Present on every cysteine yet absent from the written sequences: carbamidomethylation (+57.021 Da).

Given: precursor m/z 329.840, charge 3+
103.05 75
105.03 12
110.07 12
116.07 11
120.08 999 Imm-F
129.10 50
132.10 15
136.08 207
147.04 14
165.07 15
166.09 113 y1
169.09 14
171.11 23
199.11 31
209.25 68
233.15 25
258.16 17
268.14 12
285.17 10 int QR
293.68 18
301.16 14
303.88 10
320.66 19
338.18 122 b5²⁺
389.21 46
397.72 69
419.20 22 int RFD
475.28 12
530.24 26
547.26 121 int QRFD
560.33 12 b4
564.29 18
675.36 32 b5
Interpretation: KQRFDFF (confidence 95%)
Modified residues: none; Molecular formula: C48H66N12O11; Share of listed intensity explained: 63%; Cleavages seen: 3 of 6; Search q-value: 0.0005; Measured neutral mass: 986.498 Da; Specificity: one end was not made by the enzyme

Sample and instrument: Organism of origin: Macrostomum lignano. Sample details: strain: DV1; material: tail tissue; extract: deglycosylated. The proteins were cleaved with Lys-N. Fragmentation: HCD; instrument: Q Exactive.